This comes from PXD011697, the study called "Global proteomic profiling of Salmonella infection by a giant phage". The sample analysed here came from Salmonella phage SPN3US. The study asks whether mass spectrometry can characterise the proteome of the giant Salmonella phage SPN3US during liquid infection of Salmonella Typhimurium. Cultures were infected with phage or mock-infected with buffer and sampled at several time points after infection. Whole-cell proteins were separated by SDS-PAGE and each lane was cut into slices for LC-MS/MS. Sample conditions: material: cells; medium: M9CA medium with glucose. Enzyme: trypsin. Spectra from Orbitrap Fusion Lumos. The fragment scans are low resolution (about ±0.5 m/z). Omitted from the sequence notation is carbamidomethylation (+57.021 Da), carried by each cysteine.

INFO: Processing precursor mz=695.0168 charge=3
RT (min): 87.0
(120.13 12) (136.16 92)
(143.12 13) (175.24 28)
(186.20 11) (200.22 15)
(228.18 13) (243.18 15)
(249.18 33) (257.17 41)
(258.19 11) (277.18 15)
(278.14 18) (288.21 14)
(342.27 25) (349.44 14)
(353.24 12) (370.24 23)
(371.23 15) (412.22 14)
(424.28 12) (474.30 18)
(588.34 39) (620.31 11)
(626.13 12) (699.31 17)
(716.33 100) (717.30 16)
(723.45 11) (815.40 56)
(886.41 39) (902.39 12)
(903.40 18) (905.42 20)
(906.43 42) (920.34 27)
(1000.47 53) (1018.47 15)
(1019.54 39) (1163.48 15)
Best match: LYTNQSNVYNAVQNWLR [firm, 99%]
Monoisotopic mass: 2082.0283 Da
Precursor error: +0.1 ppm
Measured neutral mass: 2082.029 Da
Stretches of unproven order: L1-Y2, T3-Q5, S6-V8
Labelled peaks:
(120.13 12)(?) (136.16 92)(immonium Y)
(143.12 13)(?) (175.24 28)(y1)
(186.20 11)(?) (200.22 15)(?)
(228.18 13)(?) (243.18 15)(?)
(249.18 33)(a2) (257.17 41)(?)
(258.19 11)(?) (277.18 15)(b2)
(278.14 18)(?) (288.21 14)(y2)
(342.27 25)(?) (349.44 14)(?)
(353.24 12)(?) (370.24 23)(?)
(371.23 15)(?) (412.22 14)(?)
(424.28 12)(?) (474.30 18)(y3)
(588.34 39)(y4) (620.31 11)(b5)
(626.13 12)(?) (699.31 17)(y5-17)
(716.33 100)(y5) (717.30 16)(y5 iso1)
(723.45 11)(y12-18^2) (815.40 56)(y6)
(886.41 39)(y7) (902.39 12)(b8-18)
(903.40 18)(?) (905.42 20)(?)
(906.43 42)(?) (920.34 27)(b8)
(1000.47 53)(y8) (1018.47 15)(?)
(1019.54 39)(?) (1163.48 15)(y9)